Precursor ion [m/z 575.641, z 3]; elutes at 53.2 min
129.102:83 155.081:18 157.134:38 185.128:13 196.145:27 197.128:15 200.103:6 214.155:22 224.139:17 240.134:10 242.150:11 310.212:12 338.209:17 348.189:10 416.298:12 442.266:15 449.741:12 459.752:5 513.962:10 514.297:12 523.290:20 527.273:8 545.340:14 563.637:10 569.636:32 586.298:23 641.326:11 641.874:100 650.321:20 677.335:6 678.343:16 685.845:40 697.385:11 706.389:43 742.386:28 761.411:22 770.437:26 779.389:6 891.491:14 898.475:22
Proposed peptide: QLIAQSWHTDEIRK [99%]
Protein match: Phosphoenolpyruvate carboxylase (ppc, Q8X743)
Protein positions: 180-193
Organism: Escherichia coli
Precursor neutral mass: 1723.901 Da
Residues the ladder does not order: Q1-L2, S6-W7, T9-D10, I12-K14
Peak identities: 129.102 -> y1-H2O, 214.155 -> a2, 224.139 -> b2-H2O, 242.150 -> b2, 338.209 -> b3-NH3, 416.298 -> y3, 449.741 -> y7²⁺, 545.340 -> y4, 569.636 -> parent-H2O³⁺, 586.298 -> y9²⁺, 641.326 -> y10-H2O²⁺, 650.321 -> y10²⁺, 677.335 -> y11-NH3²⁺, 685.845 -> y11²⁺, 742.386 -> y12²⁺, 761.411 -> y6, 898.475 -> y7

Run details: organism=Escherichia coli. Recorded for this sample: strain: K-12; material: cell pellet; medium: M9 minimal medium with glucose. For digestion, trypsin was used. Spectra were acquired by HCD fragmentation; the instrument was Q Exactive Plus.